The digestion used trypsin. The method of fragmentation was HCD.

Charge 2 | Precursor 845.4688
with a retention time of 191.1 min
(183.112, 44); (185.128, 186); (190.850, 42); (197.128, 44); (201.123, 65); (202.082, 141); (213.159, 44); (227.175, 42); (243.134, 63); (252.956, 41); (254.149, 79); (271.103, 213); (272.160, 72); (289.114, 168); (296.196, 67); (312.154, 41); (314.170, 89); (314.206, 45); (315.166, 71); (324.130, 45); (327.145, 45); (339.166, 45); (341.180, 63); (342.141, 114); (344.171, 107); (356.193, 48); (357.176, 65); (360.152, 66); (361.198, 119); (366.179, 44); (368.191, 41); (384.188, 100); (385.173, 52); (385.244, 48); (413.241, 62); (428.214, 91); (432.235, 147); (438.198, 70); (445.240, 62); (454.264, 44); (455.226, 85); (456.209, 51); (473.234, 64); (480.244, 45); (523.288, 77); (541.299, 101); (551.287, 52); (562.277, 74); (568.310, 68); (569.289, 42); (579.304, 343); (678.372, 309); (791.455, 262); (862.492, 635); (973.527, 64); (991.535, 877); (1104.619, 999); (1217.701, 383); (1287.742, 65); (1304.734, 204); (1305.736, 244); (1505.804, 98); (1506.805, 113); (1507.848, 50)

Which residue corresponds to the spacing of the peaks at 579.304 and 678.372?
Taking the difference yields 99.068, in agreement with valine (V), residue mass 99.068.

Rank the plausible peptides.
{"LASNSLLEALVFAWR": "secure"}

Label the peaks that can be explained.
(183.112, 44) [SL-H2O internal]; (185.128, 186) [b2+]; (190.850, 42) [?]; (197.128, 44) [?]; (201.123, 65) [SL internal]; (202.082, 141) [SN internal]; (213.159, 44) [LV internal]; (227.175, 42) [LL internal]; (243.134, 63) [LE internal]; (252.956, 41) [?]; (254.149, 79) [b3-H2O+]; (271.103, 213) [SNS-H2O internal]; (272.160, 72) [b3+]; (289.114, 168) [SNS internal]; (296.196, 67) [SLL-H2O internal]; (312.154, 41) [?]; (314.170, 89) [LEA internal]; (314.206, 45) [SLL internal]; (315.166, 71) [NSL internal]; (324.130, 45) [?]; (327.145, 45) [?]; (339.166, 45) [?]; (341.180, 63) [?]; (342.141, 114) [?]; (344.171, 107) [y2-NH3+]; (356.193, 48) [?]; (357.176, 65) [?]; (360.152, 66) [ASNS internal]; (361.198, 119) [y2+]; (366.179, 44) [?]; (368.191, 41) [b4-H2O+]; (384.188, 100) [?]; (385.173, 52) [?]; (385.244, 48) [?]; (413.241, 62) [EALV internal]; (428.214, 91) [?]; (432.235, 147) [y3+]; (438.198, 70) [?]; (445.240, 62) [a5+]; (454.264, 44) [?]; (455.226, 85) [b5-H2O+]; (456.209, 51) [b5-NH3+]; (473.234, 64) [b5+]; (480.244, 45) [?]; (523.288, 77) [?]; (541.299, 101) [?]; (551.287, 52) [?]; (562.277, 74) [y4-NH3+]; (568.310, 68) [b6-H2O+]; (569.289, 42) [b6-NH3+]; (579.304, 343) [y4+]; (678.372, 309) [y5+]; (791.455, 262) [y6+]; (862.492, 635) [y7+]; (973.527, 64) [y8-H2O+]; (991.535, 877) [y8+]; (1104.619, 999) [y9+]; (1217.701, 383) [y10+]; (1287.742, 65) [?]; (1304.734, 204) [y11+]; (1305.736, 244) [y11+ M+1]; (1505.804, 98) [y13+]; (1506.805, 113) [y13+ M+1]; (1507.848, 50) [?]

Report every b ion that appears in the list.
b2, b3 and b5.